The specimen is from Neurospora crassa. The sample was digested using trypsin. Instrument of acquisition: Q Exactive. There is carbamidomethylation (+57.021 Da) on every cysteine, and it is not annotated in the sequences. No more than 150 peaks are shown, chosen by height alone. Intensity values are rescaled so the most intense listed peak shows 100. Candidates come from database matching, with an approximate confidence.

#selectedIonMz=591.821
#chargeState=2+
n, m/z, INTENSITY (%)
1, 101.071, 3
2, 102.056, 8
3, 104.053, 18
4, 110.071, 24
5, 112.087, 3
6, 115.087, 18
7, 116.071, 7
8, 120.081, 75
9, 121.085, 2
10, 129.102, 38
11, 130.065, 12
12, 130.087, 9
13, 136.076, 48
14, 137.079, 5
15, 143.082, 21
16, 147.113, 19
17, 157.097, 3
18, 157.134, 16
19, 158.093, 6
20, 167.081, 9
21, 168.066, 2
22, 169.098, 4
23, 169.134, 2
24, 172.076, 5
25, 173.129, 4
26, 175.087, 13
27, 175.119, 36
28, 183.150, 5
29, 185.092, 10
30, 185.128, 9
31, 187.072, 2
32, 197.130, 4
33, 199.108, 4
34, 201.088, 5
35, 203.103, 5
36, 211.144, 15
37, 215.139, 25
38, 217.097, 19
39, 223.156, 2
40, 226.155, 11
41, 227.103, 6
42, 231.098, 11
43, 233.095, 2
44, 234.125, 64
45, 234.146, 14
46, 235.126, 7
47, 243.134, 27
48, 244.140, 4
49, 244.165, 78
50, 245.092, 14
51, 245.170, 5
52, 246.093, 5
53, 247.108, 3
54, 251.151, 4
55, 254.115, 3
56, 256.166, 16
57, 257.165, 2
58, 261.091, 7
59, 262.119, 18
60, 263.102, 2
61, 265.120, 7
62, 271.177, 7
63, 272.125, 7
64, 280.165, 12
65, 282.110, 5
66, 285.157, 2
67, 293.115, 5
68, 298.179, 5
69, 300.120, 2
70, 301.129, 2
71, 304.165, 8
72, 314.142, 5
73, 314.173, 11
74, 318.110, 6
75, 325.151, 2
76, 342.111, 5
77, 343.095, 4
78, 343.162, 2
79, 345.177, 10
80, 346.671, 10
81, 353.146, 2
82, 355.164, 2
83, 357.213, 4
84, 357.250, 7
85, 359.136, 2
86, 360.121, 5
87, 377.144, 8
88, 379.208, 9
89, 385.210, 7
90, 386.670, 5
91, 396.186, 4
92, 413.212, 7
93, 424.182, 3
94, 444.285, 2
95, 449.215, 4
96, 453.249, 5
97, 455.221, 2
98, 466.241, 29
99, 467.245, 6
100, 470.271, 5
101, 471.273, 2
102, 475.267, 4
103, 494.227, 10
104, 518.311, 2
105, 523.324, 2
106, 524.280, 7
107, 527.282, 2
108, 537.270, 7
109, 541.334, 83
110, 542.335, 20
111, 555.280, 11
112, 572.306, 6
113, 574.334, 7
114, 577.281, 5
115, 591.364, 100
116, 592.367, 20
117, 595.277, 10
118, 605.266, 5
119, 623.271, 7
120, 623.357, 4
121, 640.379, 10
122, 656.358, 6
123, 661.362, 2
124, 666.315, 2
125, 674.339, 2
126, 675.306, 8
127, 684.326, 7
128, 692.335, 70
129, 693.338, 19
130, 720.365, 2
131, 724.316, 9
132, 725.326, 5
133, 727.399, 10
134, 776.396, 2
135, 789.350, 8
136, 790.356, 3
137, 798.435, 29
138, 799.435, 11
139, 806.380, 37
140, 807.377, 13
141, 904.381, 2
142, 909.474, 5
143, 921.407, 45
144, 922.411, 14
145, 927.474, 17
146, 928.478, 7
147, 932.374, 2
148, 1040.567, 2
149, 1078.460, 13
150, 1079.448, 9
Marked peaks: y1 +K = 147.113 | y2 +P = 244.165 | y3 +L = 357.250 | y4 +S = 444.285 | y5 +P = 541.334 | y6 +D = 656.358 | y7 +A = 727.399 | y8 +A = 798.435 | y9 +E = 927.474 | y10 +L = 1040.567 | b2 +AA = 143.082 | b3 +L = 256.166 | b4 +E = 385.210 | b6 +AA = 527.282 | y1-H2O = 129.102 | y1-NH3 = 130.087 | y2-H2O = 226.155 | y5-H2O = 523.324 | y9-H2O = 909.474 | a2 = 115.087 | a4 = 357.213 | internal EAA-H2O = 254.115 | internal EAA = 272.125 | internal PSL-H2O = 280.165 | internal DPS-H2O = 282.110 | internal PSL = 298.179 | internal DPS = 300.120 | internal ALE = 314.173 | internal AADP = 355.164 | Imm-E = 102.056 | y2 M+1 = 245.170 | y5 M+1 = 542.335 | y8 M+1 = 799.435 | y9 M+1 = 928.478
First choice: AALEAADPSLPK
Certainty: high
Mods: none; Formula: C52H87N13O18; Share of listed intensity explained: 28%; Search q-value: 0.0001; Precursor neutral mass: 1181.627 Da